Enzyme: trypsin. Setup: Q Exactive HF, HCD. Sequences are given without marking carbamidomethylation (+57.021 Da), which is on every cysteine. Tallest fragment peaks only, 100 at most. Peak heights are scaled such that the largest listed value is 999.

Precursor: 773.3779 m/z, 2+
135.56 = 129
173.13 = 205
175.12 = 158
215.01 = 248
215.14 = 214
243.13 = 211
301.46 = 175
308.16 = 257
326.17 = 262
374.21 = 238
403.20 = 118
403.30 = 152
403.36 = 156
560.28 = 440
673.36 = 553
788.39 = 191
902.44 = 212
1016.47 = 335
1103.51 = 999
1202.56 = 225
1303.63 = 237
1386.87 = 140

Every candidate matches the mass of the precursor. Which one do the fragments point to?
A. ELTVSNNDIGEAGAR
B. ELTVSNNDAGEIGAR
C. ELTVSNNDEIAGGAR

It is A, ELTVSNNDIGEAGAR.

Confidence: very strong, 99%
Identified fragments: 175.12 [y1] | 374.21 [y4] | 560.28 [y6] | 673.36 [y7] | 788.39 [y8] | 902.44 [y9] | 1016.47 [y10] | 1103.51 [y11] | 1202.56 [y12] | 1303.63 [y13] | 243.13 [b2] | 326.17 [b3-H2O] | 215.14 [a2]